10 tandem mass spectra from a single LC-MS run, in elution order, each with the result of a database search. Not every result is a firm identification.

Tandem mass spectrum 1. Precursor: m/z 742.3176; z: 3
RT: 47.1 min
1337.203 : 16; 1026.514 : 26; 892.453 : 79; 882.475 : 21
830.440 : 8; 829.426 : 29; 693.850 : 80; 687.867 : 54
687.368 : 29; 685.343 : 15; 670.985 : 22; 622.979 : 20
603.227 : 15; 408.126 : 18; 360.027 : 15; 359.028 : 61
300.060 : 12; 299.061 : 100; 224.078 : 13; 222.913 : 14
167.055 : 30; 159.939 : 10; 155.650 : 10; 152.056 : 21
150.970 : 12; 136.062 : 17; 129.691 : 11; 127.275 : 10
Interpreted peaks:
882.475,y9+
1026.514,y11+ +SG
687.368,y14++ +PHI
829.426,y18-H3PO4++
Proposed peptide: S[Phospho]GTGSGGST[Phospho]PHISGPGPGRPSSK (less likely); alternatively SGTGS[Phospho]GGST[Phospho]PHISGPGPGRPSSK (less likely); alternatively S[Phospho]GTGSGGS[Phospho]TPHISGPGPGRPSSK (less likely); alternatively SGT[Phospho]GSGGST[Phospho]PHISGPGPGRPSSK (less likely)
Too few site-determining ions to place the modification firmly.

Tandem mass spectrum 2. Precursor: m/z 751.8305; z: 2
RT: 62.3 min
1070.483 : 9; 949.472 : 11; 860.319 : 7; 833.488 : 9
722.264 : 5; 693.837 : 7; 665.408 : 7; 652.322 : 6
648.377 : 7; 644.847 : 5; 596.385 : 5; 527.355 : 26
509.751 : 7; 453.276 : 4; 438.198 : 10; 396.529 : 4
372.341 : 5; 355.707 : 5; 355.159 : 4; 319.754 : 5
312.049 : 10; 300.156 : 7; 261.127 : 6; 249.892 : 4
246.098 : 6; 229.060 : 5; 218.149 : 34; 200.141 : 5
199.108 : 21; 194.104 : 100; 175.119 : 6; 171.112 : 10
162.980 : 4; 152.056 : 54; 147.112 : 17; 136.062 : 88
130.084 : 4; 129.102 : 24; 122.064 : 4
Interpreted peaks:
147.112,y1+ +K
218.149,y2+ +A
527.355,y5+ +PLV
949.472,y9+
199.108,b2+ +TP
300.156,b3+ +T
129.102,y1-H2O+
130.084,y1-NH3+
200.141,y2-H2O+
509.751,y10-H3PO4++
652.322,y13-H3PO4++
171.112,a2+
Proposed peptide: TPTSS[Phospho]PASS[Phospho]PLVAK (highly likely); alternatively TPTSS[Phospho]PAS[Phospho]SPLVAK (less likely)
Too few site-determining ions to place the modification firmly.
Precursor mass error: -0.1 ppm | Matched intensity: 31% | Source protein: Ribosomal RNA processing protein 1 homolog B (RRP1B, Q14684)

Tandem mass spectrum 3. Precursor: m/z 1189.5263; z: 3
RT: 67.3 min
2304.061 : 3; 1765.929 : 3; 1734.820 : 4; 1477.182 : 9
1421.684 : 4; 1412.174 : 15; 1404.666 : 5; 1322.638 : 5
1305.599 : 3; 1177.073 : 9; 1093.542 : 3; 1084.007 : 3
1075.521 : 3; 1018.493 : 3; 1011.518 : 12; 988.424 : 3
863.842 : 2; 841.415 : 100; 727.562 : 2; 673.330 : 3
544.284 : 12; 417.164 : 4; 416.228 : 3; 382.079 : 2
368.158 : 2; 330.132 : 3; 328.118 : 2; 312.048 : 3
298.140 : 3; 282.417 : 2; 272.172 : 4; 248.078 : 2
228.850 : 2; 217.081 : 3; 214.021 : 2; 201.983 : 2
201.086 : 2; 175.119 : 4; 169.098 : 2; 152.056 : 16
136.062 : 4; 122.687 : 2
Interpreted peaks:
175.119,y1+ +R
272.172,y2+ +P
416.228,y4+ +GS
544.284,y5+ +Q
673.330,y6+ +E
841.415,y8+ +PA
1011.518,y10+ +GL
988.424,b9+
1322.638,y13-H3PO4+
1177.073,y22-H3PO4++
1477.182,y27-H3PO4++
169.098,b2-H2O+
298.140,b3-H2O+
201.086,int EA
217.081,int SE
330.132,int EEA
417.164,int SEEA
Proposed peptide: VSEEAESQQQWDTSKGEQVS[Phospho]QNGLPAEQGSPR (more likely than not)

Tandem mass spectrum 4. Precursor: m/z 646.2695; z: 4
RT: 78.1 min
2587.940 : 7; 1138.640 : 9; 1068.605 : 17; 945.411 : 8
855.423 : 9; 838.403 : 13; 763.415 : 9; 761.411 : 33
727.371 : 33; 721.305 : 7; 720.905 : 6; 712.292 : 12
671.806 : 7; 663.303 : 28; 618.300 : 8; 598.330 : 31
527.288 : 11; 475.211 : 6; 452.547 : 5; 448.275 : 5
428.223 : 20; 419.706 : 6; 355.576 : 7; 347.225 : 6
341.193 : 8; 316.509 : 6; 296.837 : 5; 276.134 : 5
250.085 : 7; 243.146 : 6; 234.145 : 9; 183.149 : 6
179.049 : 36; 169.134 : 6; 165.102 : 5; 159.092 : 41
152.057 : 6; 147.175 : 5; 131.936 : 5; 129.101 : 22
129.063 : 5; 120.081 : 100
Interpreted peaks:
341.193,y3+ +HGK
428.223,y4+ +S
527.288,y5+ +V
598.330,y6+ +A
727.371,y7+ +E
855.423,y8+ +Q
129.101,y1-H2O+
838.403,y8-NH3+
419.706,y8-NH3++
120.081,immonium F
Proposed peptide: VNS[Phospho]NGKES[Phospho]PGSSEFFQEAVSHGK (less likely); alternatively VNSNGKES[Phospho]PGSS[Phospho]EFFQEAVSHGK (less likely); alternatively VNSNGKES[Phospho]PGS[Phospho]SEFFQEAVSHGK (less likely); alternatively VNS[Phospho]NGKESPGSS[Phospho]EFFQEAVSHGK (less likely)
Too few site-determining ions to place the modification firmly.

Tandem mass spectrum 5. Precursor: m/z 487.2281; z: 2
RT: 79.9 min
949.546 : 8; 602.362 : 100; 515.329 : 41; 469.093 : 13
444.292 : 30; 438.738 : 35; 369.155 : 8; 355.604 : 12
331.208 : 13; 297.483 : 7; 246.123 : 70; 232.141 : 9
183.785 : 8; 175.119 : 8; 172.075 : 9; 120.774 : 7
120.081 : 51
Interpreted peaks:
175.119,y1+ +R
232.141,y2+ +G
331.208,y3+ +V
444.292,y4+ +L
515.329,y5+ +A
602.362,y6+ +S
120.081,immonium F
Proposed peptide: GS[Phospho]FSALVGR (almost certain)
Precursor mass error: -1.4 ppm | Matched intensity: 59% | Source protein: Cullin-4A (CUL4A, Q13619)

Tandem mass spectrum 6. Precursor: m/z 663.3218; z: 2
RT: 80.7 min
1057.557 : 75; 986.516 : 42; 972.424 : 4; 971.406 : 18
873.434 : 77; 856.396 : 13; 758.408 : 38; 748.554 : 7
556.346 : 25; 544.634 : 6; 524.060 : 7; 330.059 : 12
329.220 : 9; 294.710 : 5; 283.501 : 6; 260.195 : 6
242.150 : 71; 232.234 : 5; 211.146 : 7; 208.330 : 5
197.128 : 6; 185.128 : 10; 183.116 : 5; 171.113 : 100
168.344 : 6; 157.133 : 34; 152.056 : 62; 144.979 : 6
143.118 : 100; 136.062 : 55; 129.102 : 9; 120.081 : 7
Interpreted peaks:
260.195,y2+ +LK
971.406,y8+
171.113,b2+ +AV
242.150,b3+ +A
129.102,y1-H2O+
329.220,y3-H3PO4+
556.346,y5-H3PO4+
758.408,y7-H3PO4+
873.434,y8-H3PO4+
986.516,y9-H3PO4+
1057.557,y10-H3PO4+
143.118,a2+
157.133,int AL-CO
185.128,int AL
Proposed peptide: AVALDSDNIS[Phospho]LK (almost certain)
Precursor mass error: +1.1 ppm | Matched intensity: 73% | Source protein: Neuron navigator 1 (NAV1, Q8NEY1)

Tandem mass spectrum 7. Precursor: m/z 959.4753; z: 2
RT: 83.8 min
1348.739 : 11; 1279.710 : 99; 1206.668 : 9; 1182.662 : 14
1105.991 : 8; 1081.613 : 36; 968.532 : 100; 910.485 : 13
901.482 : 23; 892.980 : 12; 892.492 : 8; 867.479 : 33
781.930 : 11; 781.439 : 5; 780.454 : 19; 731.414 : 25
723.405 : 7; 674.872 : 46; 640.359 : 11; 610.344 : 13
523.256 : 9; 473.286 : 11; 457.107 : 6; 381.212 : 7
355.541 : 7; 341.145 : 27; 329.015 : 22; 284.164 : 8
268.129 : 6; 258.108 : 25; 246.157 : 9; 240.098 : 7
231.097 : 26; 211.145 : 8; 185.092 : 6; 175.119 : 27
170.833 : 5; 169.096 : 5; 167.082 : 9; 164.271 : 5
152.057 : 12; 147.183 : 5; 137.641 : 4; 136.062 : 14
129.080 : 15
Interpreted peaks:
175.119,y1+ +R
246.157,y2+ +A
473.286,y4+ +NI
610.344,y5+ +H
780.454,y7+ +GL
867.479,y8+ +S
968.532,y9+ +T
1081.613,y10+ +I
1182.662,y11+ +T
1279.710,y12+ +P
640.359,y12++
258.108,b2+ +EQ
1348.739,y13-H3PO4+
674.872,y13-H3PO4++
731.414,y14-H3PO4++
781.930,y15-H3PO4++
240.098,b2-H2O+
341.145,b3-H2O+
910.485,parent-H3PO4++
Proposed peptide: EQTLS[Phospho]PTITSGLHNIAR (almost certain)
Precursor mass error: +0.2 ppm | Matched intensity: 68% | Source protein: Protein transport protein Sec31A (SEC31A, O94979)

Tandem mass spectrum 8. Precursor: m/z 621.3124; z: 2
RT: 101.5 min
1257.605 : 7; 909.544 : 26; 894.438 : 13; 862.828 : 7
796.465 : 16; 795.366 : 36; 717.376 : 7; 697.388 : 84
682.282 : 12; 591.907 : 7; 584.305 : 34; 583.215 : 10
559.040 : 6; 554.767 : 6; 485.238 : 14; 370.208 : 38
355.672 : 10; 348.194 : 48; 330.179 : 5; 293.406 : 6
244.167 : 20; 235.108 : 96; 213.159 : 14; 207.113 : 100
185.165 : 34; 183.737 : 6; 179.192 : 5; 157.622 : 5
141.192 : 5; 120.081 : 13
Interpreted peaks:
244.167,y2+ +PK
583.215,y5+ +DGS[Phospho]
682.282,y6+ +V
795.366,y7+ +I
894.438,y8+ +V
235.108,b2+ +SF
348.194,b3+ +L
370.208,y4-H3PO4+
485.238,y5-H3PO4+
584.305,y6-H3PO4+
697.388,y7-H3PO4+
796.465,y8-H3PO4+
909.544,y9-H3PO4+
330.179,b3-H2O+
207.113,a2+
185.165,int LV-CO
213.159,int LV
120.081,immonium F
Proposed peptide: SFLVIVDGS[Phospho]PK (almost certain)
Precursor mass error: -0.2 ppm | Matched intensity: 89% | Source protein: GDNF-inducible zinc finger protein 1 (GZF1, Q9H116)

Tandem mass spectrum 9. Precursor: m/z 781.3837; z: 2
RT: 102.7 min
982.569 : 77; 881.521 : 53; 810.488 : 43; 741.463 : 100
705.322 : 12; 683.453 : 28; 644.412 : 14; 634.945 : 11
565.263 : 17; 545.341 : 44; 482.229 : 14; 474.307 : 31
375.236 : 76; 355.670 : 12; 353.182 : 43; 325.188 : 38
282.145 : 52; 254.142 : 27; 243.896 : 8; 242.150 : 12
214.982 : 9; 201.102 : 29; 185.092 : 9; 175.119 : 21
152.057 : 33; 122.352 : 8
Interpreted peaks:
175.119,y1+ +R
375.236,y3+ +SL
474.307,y4+ +V
545.341,y5+ +A
644.412,y6+ +V
741.463,y7+ +P
282.145,b3+ +[Gln->pyro-Glu]-QGL
353.182,b4+ +A
482.229,b5+ +E
810.488,y8-H3PO4+
881.521,y9-H3PO4+
982.569,y10-H3PO4+
565.263,b6-H2O+
325.188,a4+
242.150,int GLA
Proposed peptide: [Gln->pyro-Glu]-QGLAETAS[Phospho]PVAVSLR (almost certain)
Precursor mass error: -1.3 ppm | Matched intensity: 77% | Source protein: Pericentriolar material 1 protein (PCM1, Q15154)

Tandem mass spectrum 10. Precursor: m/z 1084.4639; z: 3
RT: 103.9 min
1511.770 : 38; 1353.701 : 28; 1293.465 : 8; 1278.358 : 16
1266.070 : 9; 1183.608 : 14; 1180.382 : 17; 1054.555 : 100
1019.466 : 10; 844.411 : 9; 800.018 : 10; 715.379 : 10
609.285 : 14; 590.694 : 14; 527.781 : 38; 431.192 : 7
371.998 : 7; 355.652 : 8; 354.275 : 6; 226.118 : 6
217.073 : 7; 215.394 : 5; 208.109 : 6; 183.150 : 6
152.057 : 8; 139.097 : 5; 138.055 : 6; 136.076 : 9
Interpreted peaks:
715.379,y6+
844.411,y7+ +E
1054.555,y9+ +PL
527.781,y9++
1353.701,y12+ +GLE
1511.770,y14+ +GT
1278.358,b10+
1180.382,b10-H3PO4+
590.694,b10-H3PO4++
1293.465,b11-H3PO4+
136.076,immonium Y
Proposed peptide: [Acetyl]-AARDS[Phospho]DS[Phospho]EEDLVSYGTGLEPLEEGERPK (highly likely)
Precursor mass error: +3.3 ppm | Matched intensity: 68% | Source protein: G patch domain-containing protein 1 (GPATCH1, Q9BRR8)

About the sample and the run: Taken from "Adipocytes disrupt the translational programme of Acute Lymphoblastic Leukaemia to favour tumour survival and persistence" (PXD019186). This sample is of Homo sapiens origin. The study asks how bone marrow adipocytes change the signalling of acute lymphoblastic leukaemia cells. Nalm-6 cells were co-cultured with 3T3-L1 adipocytes or pre-adipocytes for 24 or 72 h, then profiled by label-free phosphoproteomics. There were two biological replicates per condition, each injected twice. Experimental condition: strain: Nalm-6; material: leukaemia cells isolated from co-culture; health: acute lymphoblastic leukaemia; medium: RPMI 1640 with 10% FBS; extract: phosphopeptides (TiO2 enrichment). Protease: trypsin. Recorded on Q Exactive.